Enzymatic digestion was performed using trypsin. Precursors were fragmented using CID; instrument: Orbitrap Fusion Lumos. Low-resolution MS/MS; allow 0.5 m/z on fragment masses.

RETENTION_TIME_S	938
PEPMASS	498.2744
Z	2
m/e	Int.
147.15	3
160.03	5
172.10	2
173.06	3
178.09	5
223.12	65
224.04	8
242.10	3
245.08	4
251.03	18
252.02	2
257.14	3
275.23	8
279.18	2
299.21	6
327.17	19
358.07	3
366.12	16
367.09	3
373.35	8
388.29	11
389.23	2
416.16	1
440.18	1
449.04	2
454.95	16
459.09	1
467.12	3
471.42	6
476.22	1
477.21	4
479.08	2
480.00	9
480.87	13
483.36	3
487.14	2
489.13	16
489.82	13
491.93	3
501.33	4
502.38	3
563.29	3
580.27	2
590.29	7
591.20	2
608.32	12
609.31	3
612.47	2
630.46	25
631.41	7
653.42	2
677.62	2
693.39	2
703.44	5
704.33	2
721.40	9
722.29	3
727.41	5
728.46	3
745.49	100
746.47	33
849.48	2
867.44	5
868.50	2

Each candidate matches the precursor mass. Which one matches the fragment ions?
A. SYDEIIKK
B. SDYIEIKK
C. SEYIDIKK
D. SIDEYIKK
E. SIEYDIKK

Chosen: A (SYDEIIKK).

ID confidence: very high, 99%
Annotated peaks:
147.15: y(1)
275.23: y(2)
388.29: y(3)
501.33: y(4)
630.46: y(5)
745.49: y(6)
373.35: y(6)++
454.95: y(7)++
251.03: b(2)
366.12: b(3)
608.32: b(5)
721.40: b(6)
849.48: b(7)
257.14: y(2)-H2O
483.36: y(4)-H2O
727.41: y(6)-H2O
477.21: b(4)-H2O
590.29: b(5)-H2O
703.44: b(6)-H2O
223.12: a(2)
580.27: a(5)
489.13: parent-H2O++
367.09: b(3) isotope
389.23: y(3) isotope
591.20: b(5)-H2O isotope
609.31: b(5) isotope
631.41: y(5) isotope
704.33: b(6)-H2O isotope
722.29: b(6) isotope
746.47: y(6) isotope